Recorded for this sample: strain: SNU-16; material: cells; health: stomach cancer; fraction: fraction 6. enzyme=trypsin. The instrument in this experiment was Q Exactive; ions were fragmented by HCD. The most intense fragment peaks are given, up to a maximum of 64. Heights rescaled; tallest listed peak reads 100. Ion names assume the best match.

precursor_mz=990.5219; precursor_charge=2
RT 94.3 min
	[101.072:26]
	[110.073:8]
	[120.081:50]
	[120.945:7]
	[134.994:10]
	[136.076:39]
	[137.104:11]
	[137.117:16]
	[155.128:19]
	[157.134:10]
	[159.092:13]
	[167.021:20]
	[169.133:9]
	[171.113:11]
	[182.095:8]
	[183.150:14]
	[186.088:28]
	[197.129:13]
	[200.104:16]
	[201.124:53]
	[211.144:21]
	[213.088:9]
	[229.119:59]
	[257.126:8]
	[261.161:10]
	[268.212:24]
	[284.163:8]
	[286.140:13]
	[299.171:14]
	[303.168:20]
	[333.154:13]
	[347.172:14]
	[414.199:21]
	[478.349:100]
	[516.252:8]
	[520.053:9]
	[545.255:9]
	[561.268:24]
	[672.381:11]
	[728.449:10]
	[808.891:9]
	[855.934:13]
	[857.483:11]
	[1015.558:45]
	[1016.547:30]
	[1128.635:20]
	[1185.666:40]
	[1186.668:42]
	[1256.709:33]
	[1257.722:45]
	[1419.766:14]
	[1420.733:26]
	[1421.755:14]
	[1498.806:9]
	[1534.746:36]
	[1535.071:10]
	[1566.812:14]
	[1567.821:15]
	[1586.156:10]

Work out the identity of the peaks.
* 155.128 = y1
* 268.212 = y2
* 478.349 = y4
* 728.449 = y6
* 857.483 = y7
* 1015.558 = y9
* 1128.635 = y10
* 1185.666 = y11
* 1256.709 = y12
* 1419.766 = y13
* 229.119 = b2
* 286.140 = b3
* 414.199 = b4
* 561.268 = b5
* 137.117 = y1-H2O
* 201.124 = a2
* 171.113 = internal LG
* 183.150 = internal PI-CO
* 186.088 = internal GQ
* 211.144 = internal PI
* 299.171 = internal LGQ
* 333.154 = internal GQF
* 101.072 = Imm-Q
* 120.081 = Imm-F
* 136.076 = Imm-Y
* 1186.668 = y11 isotope
* 1257.722 = y12 isotope

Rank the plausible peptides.
DLGQFYAGLSAESYPIIK[+8.0142] [near certain]

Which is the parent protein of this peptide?
EPM2A-interacting protein 1 (EPM2AIP1, Q7L775), residues 524 to 541.

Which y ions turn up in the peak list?
y1, y2, y4, y6, y7, y9, y10, y11, y12 and y13.

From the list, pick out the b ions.
b2, b3, b4 and b5.

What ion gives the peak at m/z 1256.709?
You are looking at y12 at m/z 1256.709, which corresponds to the last 12 residues (AGLSAESYPIIK), charge 1+.